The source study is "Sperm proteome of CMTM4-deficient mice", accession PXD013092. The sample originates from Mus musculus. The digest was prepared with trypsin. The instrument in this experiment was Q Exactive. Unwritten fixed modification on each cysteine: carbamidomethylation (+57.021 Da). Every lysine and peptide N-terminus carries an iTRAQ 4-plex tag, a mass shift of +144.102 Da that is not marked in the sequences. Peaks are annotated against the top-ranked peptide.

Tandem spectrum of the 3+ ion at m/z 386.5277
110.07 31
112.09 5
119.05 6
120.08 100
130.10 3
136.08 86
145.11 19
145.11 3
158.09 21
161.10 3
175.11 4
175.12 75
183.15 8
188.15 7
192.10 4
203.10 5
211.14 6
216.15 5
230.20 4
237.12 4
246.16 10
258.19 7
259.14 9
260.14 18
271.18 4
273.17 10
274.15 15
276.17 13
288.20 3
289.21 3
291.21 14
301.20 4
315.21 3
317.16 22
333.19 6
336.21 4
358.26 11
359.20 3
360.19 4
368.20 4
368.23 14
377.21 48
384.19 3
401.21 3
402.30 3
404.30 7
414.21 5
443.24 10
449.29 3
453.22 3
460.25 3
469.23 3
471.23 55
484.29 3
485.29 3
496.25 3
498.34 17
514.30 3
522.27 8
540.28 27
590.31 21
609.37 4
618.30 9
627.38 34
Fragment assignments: y1 +R (175.12), y2 +T (276.17), y3 +T (377.21), y4 +Y (540.28), b1 +D (260.14), b2 +G (317.16), b3 +P (414.21), b4 +G (471.23), b5 +F (618.30), y1-NH3 (158.09), y2-NH3 (259.14), y3-H2O (359.20), y3-NH3 (360.19), y4-H2O (522.27), b4-H2O (453.22), a4 (443.24), a5 (590.31), int(TT-CO) (175.11), int(TT) (203.10), imm R-NH3 (112.09), imm F (120.08), imm Y (136.08), tag ion (145.11)
Top candidate: DGPGFYTTR
Posterior probability: 0.99
Modified residues: only the fixed ones; Theoretical neutral mass: 1156.5635 Da; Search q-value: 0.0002; From protein: Trifunctional enzyme subunit alpha, mitochondrial (Hadha, Q8BMS1); Location: 541-549